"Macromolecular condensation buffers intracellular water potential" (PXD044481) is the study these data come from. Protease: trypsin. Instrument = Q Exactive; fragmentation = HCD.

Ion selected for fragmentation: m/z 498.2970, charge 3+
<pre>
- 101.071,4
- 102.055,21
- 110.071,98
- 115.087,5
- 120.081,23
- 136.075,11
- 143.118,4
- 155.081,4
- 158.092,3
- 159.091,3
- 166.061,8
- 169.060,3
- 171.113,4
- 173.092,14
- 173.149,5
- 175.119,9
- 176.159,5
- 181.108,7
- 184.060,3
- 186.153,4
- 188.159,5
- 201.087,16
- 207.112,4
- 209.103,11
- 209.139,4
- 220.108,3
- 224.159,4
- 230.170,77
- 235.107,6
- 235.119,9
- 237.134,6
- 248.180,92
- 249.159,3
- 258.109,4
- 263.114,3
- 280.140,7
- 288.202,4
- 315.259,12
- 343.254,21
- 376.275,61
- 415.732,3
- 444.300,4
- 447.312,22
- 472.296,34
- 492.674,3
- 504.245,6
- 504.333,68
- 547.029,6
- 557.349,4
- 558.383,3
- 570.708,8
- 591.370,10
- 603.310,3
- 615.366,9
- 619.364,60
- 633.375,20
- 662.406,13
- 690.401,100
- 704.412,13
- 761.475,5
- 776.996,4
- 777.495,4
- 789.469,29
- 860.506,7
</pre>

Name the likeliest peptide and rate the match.
(tmt)-IEFAVAEGAK(tmt), near certain

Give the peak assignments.
- E immonium, 102.055
- F immonium, 120.081
- internal-AV-CO, 143.118
- internal-AV, 171.113
- internal-AE-CO, 173.092
- internal-AE, 201.087
- y(2)++, 224.159
- whole tag, 230.170
- internal-AEG, 258.109
- a(1), 315.259
- b(1), 343.254
- y(1), 376.275
- a(2), 444.300
- y(2), 447.312
- b(2), 472.296
- y(3), 504.333
- a(3), 591.370
- y(4)-H2O, 615.366
- b(3), 619.364
- y(4), 633.375
- a(4), 662.406
- b(4), 690.401
- y(5), 704.412
- a(5), 761.475
- b(5), 789.469
- b(6), 860.506